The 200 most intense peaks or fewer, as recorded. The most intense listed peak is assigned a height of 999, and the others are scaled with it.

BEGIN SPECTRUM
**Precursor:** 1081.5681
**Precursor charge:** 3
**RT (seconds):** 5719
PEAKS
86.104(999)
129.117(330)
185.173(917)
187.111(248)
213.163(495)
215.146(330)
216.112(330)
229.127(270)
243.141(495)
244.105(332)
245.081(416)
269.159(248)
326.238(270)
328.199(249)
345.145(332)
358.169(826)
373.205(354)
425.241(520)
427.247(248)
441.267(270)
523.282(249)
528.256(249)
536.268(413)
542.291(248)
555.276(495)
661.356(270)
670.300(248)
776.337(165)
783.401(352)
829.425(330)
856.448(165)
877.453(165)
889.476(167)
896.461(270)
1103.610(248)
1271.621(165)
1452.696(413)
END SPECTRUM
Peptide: VLLEDVIDPITNEILLYADTLIDEEGAKK
Confidence: fairly confident, 90%
Modified residues: none | Chemical formula: C146H240N32O50 | Theoretical neutral mass: 3241.7221 Da | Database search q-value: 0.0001 | Organism: Helicobacter pylori
Peaks accounted for: 213.16: b2, 326.24: b3, 661.36: y6, 783.40: y14 2+, 889.48: y8, 1103.61: y10, 1452.70: y13

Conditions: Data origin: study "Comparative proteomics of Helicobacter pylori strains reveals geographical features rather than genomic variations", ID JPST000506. Sample details: organism: Helicobacter pylori. Proteolysis was carried out with trypsin.